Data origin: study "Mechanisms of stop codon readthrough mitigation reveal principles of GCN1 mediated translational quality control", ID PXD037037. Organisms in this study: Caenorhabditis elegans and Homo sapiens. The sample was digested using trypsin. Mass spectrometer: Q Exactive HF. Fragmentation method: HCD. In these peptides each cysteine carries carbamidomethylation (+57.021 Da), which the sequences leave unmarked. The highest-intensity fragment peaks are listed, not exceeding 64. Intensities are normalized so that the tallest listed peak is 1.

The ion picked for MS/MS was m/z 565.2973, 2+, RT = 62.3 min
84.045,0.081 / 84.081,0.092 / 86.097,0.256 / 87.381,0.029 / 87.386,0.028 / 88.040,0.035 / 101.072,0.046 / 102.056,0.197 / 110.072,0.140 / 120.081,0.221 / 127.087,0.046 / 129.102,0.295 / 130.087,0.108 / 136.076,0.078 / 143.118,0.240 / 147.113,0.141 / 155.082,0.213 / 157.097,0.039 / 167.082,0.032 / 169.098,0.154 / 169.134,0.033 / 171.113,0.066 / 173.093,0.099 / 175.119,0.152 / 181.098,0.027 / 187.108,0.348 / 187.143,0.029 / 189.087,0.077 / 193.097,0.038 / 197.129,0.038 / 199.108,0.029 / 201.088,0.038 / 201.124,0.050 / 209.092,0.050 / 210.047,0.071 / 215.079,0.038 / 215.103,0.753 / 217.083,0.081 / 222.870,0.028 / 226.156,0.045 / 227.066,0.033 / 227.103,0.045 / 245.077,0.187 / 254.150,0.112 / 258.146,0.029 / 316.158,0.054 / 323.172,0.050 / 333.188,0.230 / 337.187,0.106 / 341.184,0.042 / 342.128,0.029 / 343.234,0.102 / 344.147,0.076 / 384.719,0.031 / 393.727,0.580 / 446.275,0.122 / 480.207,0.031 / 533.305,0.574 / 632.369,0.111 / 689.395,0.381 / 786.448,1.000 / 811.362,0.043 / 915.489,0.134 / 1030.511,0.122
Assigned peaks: 175.119 is y1, 333.188 is y3, 446.275 is y4, 533.305 is y5, 632.369 is y6, 689.395 is y7, 786.448 is y8, 393.727 is y8 2+, 915.489 is y9, 1030.511 is y10, 215.103 is b2, 344.147 is b3, 384.719 is y8-H2O 2+, 480.207 is b5-H2O, 187.108 is a2, 127.087 is int PG-CO, 129.102 is int GV-CO, 143.118 is int IG-CO, 155.082 is int PG, 157.097 is int GV, 171.113 is int IG, 199.108 is int EP-CO, 201.124 is int SI, 209.092 is int EP-H2O, 217.083 is int DE-CO, 227.066 is int DE-H2O, 227.103 is int EP, 245.077 is int DE, 254.150 is int PGV, 258.146 is int SIG, 341.184 is int PGVS, 342.128 is int DEP, 84.045 is imm(E-H2O), 86.097 is imm(L/I), 88.040 is imm(D), 102.056 is imm(E)
Best match: VDEPGVSIGTR (99%)
Modifications: none; Chemical formula: C47H80N14O18; Calculated mass: 1128.5775 Da; Precursor mass error: +2.3 ppm; Backbone bonds with an ion: 9 of 10; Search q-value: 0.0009; Protein match: Calx-beta domain-containing protein (ncx-3, G5ECW0); Protein's organism: Caenorhabditis elegans; Residues the ladder does not order: G9-T10